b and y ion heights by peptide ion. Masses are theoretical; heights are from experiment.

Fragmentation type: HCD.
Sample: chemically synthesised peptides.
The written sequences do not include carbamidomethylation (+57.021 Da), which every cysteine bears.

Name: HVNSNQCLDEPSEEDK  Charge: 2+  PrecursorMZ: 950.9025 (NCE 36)
147.113 : 19 <y1+>
237.135 : 80 <b2+>
262.140 : 28 <y2+>
351.178 : 13 <b3+>
391.182 : 20 <y3+>
438.210 : 4 <b4+>
520.225 : 11 <y4+>
552.253 : 9 <b5+>
607.257 : 15 <y5+>
680.311 : 10 <b6+>
704.310 : 100 <y6+>
833.352 : 24 <y7+>
840.342 : 5 <b7+>
948.379 : 13 <y8+>
953.426 : 6 <b8+>
1061.463 : 5 <y9+>
1068.453 : 20 <b9+>
1197.495 : 14 <b10+>
1221.494 : 5 <y10+>

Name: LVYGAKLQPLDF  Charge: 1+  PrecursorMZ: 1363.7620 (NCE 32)
213.160 : 20 <b2+>
281.113 : 5 <y2+>
376.223 : 6 <b3+>
394.197 : 3 <y3+>
433.245 : 23 <b4+>
491.250 : 16 <y4+>
504.282 : 39 <b5+>
619.309 : 5 <y5+>
632.377 : 33 <b6+>
745.461 : 100 <b7+>
860.488 : 8 <y7+>
873.519 : 71 <b8+>
931.525 : 3 <y8+>
970.572 : 5 <b9+>
988.546 : 4 <y9+>
1083.656 : 4 <b10+>
1151.609 : 5 <y10+>
1198.683 : 5 <b11+>

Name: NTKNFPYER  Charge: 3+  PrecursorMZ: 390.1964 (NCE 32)
175.119 : 61 <y1+>
216.098 : 6 <b2+>
282.642 : 27 <y4++>
304.162 : 35 <y2+>
344.193 : 9 <b3+>
356.177 : 1 <y5++>
458.236 : 16 <b4+>
467.225 : 100 <y3+>
477.246 : 2 <y7++>
527.769 : 1 <y8++>
564.278 : 93 <y4+>
605.304 : 8 <b5+>
711.346 : 11 <y5+>
825.389 : 13 <y6+>

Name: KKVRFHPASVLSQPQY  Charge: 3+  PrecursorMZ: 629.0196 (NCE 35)
129.102 : 48 <b2++>
182.081 : 100 <y1+>
310.140 : 4 <y2+>
398.751 : 3 <b6++>
407.193 : 21 <y3+>
482.796 : 8 <b8++>
526.312 : 16 <b9++>
575.846 : 24 <b10++>
632.388 : 19 <b11++>
675.904 : 15 <b12++>
739.933 : 22 <b13++>
788.460 : 2 <b14++>
796.494 : 12 <b6+>
964.584 : 1 <b8+>

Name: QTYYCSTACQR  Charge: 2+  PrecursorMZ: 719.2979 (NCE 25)
175.119 : 7 <y1+>
230.114 : 29 <b2+>
303.178 : 8 <y2+>
393.177 : 16 <b3+>
441.681 : 10 <y7++>
463.208 : 24 <y3+>
523.213 : 21 <y8++>
534.245 : 24 <y4+>
556.240 : 16 <b4+>
604.745 : 18 <y9++>
635.293 : 31 <y5+>
655.269 : 2 <y10++>
716.271 : 3 <b5+>
722.325 : 79 <y6+>
882.356 : 100 <y7+>
1045.419 : 68 <y8+>
1208.482 : 59 <y9+>
1309.530 : 3 <y10+>

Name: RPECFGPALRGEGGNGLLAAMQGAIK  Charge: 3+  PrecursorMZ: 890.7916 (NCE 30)
147.113 : 72 <y1+>
254.161 : 7 <b2+>
260.197 : 47 <y2+>
331.234 : 8 <y3+>
383.204 : 21 <b3+>
388.255 : 41 <y4+>
516.314 : 6 <y5+>
592.803 : 7 <b10++>
593.834 : 7 <y12++>
647.354 : 8 <y6+>
685.835 : 23 <b12++>
718.392 : 6 <y7+>
747.324 : 6 <b6+>
789.429 : 9 <y8+>
828.389 : 45 <b16++>
884.931 : 81 <b17++>
941.473 : 53 <b18++>
976.992 : 44 <b19++>
1012.510 : 100 <b20++>
1064.570 : 31 <y22++>
1078.030 : 53 <b21++>
1142.060 : 24 <b22++>
1170.570 : 24 <b23++>
1206.089 : 61 <b24++>
1257.633 : 10 <y25++>
1262.631 : 25 <b25++>

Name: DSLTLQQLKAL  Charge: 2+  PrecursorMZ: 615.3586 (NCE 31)
132.102 : 37 <y1+>
203.066 : 50 <b2+>
203.139 : 58 <y2+>
316.150 : 30 <b3+>
331.234 : 100 <y3+>
417.198 : 50 <b4+>
444.318 : 36 <y4+>
530.282 : 12 <b5+>
572.377 : 31 <y5+>
658.341 : 11 <b6+>
700.435 : 49 <y6+>
786.399 : 18 <b7+>
813.519 : 60 <y7+>
899.483 : 21 <b8+>
914.567 : 96 <y8+>
1027.651 : 15 <y9+>
1098.615 : 21 <b10+>

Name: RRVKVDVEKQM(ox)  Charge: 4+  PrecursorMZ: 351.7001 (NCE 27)
166.053 : 6 <y1+>
252.161 : 27 <b6+++>
294.112 : 6 <y2+>
320.224 : 6 <b5++>
377.738 : 100 <b6++>
413.582 : 8 <b10+++>
422.207 : 19 <y3+>
427.272 : 18 <b7++>
491.793 : 17 <b8++>
551.249 : 15 <y4+>
555.841 : 6 <b9++>

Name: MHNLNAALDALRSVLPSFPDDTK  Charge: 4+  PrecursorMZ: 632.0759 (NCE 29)
147.113 : 32 <y1+>
248.160 : 44 <y2+>
269.107 : 35 <b2+>
341.160 : 5 <b6++>
376.679 : 12 <b7++>
453.714 : 55 <y8++>
559.790 : 10 <y10++>
575.267 : 100 <y5+>
610.277 : 13 <b5+>
660.846 : 14 <b12++>
681.314 : 38 <b6+>
704.362 : 49 <b13++>
722.336 : 26 <y6+>
737.899 : 14 <y13++>
752.351 : 32 <b7+>
753.896 : 68 <b14++>
773.417 : 14 <y14++>
809.368 : 25 <y7+>
810.438 : 84 <b15++>
830.931 : 25 <y15++>
887.473 : 27 <y16++>
906.420 : 82 <y8+>
1019.504 : 22 <y9+>

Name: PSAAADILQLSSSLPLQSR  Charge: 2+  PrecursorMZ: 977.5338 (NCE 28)
175.119 : 6 <y1+>
185.092 : 3 <b2+>
256.129 : 12 <b3+>
262.151 : 13 <y2+>
327.166 : 19 <b4+>
390.210 : 6 <y3+>
398.203 : 15 <b5+>
503.294 : 6 <y4+>
513.230 : 55 <b6+>
600.346 : 100 <y5+>
626.314 : 36 <b7+>
713.430 : 18 <y6+>
739.398 : 24 <b8+>
800.462 : 12 <y7+>
867.457 : 17 <b9+>
887.495 : 27 <y8+>
974.527 : 63 <y9+>
980.541 : 19 <b10+>
1067.573 : 6 <b11+>
1087.611 : 42 <y10+>
1215.669 : 43 <y11+>
1328.753 : 43 <y12+>
1354.721 : 6 <b14+>
1441.837 : 10 <y13+>
1556.864 : 14 <y14+>
1627.901 : 6 <y15+>

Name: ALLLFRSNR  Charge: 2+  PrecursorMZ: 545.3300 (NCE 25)
175.119 : 100 <y1+>
185.128 : 73 <b2+>
298.213 : 77 <b3+>
376.194 : 23 <y3+>
396.727 : 28 <y6++>
411.297 : 27 <b4+>
453.269 : 20 <y7++>
679.363 : 13 <y5+>
714.466 : 17 <b6+>
915.541 : 43 <b8+>